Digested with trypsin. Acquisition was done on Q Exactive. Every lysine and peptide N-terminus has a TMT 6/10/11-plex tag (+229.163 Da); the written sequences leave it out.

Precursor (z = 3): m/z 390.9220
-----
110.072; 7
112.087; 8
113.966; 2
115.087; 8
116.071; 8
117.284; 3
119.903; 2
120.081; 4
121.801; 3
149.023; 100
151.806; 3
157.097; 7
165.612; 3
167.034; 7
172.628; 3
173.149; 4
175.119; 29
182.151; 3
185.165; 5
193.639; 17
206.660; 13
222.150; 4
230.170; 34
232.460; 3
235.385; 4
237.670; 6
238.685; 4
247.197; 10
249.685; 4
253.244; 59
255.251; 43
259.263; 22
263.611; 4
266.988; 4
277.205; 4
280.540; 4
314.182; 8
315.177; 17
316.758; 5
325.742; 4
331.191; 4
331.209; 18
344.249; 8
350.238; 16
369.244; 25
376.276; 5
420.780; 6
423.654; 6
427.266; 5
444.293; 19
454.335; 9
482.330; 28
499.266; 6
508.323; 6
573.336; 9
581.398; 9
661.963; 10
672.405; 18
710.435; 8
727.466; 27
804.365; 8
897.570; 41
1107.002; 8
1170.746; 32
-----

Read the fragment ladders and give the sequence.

For the precursor at m/z 390.9220 in charge state 3+, the neutral mass is 1169.744 Da.

Starting from water plus a proton (19.018), the y series reads from the C-terminus:
y1 175.119: +156.101 = R
y? 331.209: +156.090 = a gap that may be R, or G + V (this step gives no order)
y? 444.293: +113.084 = L/I
y? 573.336: +129.043 = E
y? 672.405: +99.069 = V
Remaining mass between the last y ion and MH+: 498.35 = a gap that may be L/I + R, after taking off the terminal +229.16 (this step gives no order)

b ladder as read from the N-terminus, with a proton (1.007) as the base:
b? 727.466: +726.459 = an unassigned stretch
b? 897.570: +170.104 = a gap that may be A + V, or G + L/I (this step gives no order)
Delta (MH+ - H2O - last b): 255.17 = a gap that may be R + V (this step gives no order)

Given the precursor mass, the b ion at 897.570 and the y ion at 331.209 break bonds that are 57.02 apart: G
Given the precursor mass, the b ion at 897.570 and the y ion at 175.119 break bonds that are 99.07 apart: V

Combined: <498.35>VELGVR. These steps give only the mass of each gap. L stands for leucine or isoleucine, which have the same mass.

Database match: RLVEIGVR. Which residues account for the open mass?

Gap 498.35 -> (+229.16)-RL (498.348)
Whole peptide: calculated 1169.745 Da, measured 1169.744.

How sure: very high, 99%
Interpreted peaks:
ion	m/z
b6+	897.570
whole tag	230.170
precursor+	1170.746
y1+	175.119
b2-NH3+	482.330
b4+	727.466
y4+	444.293
y3+	331.209
y6+	672.405
b1++	193.639
b3-NH3+	581.398
y5+	573.336
y3-NH3+	314.182
b4-NH3+	710.435
imm R-NH3	112.087
b5++	420.780
y4-NH3+	427.266